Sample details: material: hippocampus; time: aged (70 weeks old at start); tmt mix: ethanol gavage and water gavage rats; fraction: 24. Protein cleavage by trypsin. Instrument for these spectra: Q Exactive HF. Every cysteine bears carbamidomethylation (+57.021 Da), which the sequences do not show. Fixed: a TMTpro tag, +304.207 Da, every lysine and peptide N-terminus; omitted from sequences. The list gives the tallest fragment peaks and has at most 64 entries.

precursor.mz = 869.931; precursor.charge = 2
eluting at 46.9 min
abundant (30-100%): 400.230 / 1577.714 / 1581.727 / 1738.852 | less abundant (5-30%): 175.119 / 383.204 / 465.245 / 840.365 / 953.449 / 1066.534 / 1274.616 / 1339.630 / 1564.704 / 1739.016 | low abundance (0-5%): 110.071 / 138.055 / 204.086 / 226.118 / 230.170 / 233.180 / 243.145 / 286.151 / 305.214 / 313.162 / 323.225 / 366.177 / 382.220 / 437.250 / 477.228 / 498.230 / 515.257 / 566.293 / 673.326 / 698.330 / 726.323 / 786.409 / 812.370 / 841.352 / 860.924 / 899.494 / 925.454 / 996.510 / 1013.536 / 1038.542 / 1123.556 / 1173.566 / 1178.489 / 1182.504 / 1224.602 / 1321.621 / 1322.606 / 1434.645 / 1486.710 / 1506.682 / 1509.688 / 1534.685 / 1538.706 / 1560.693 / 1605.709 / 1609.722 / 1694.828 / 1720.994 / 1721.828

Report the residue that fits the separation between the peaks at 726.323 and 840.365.
Subtraction gives 114.042, which matches the residue mass of asparagine (N) (114.043).

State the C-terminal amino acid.
R, that is, arginine.

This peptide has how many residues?
12 residues.

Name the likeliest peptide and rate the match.
CTCNLLGTDPQR (confidence 0.99)

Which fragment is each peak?
175.119 y(1)+, 226.118 internal PQ, 286.151 y(2)-NH3+, 305.214 whole tag, 382.220 y(3)-H2O+, 383.204 y(3)-NH3+, 400.230 y(3)+, 437.250 a(1)+, 465.245 b(1)+, 498.230 y(4)-NH3+, 515.257 y(4)+, 566.293 b(2)+, 673.326 y(6)+, 698.330 a(3)+, 726.323 b(3)+, 786.409 y(7)+, 812.370 a(4)+, 840.365 b(4)+, 860.924 precursor-H2O++, 899.494 y(8)+, 925.454 a(5)+, 953.449 b(5)+, 996.510 y(9)-NH3+, 1013.536 y(9)+, 1038.542 a(6)+, 1066.534 b(6)+, 1123.556 b(7)+, 1173.566 y(10)+, 1224.602 b(8)+, 1274.616 y(11)+, 1321.621 b(9)-H2O+, 1322.606 b(9)-NH3+, 1339.630 b(9)+, 1738.852 precursor+

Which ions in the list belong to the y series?
y1, y3, y4, y6, y7, y8, y9, y10 and y11.

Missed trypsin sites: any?
It has none.

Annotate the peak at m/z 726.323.
At m/z 726.323: b(3)+, corresponding to the first 3 residues (CTC), charge 1+.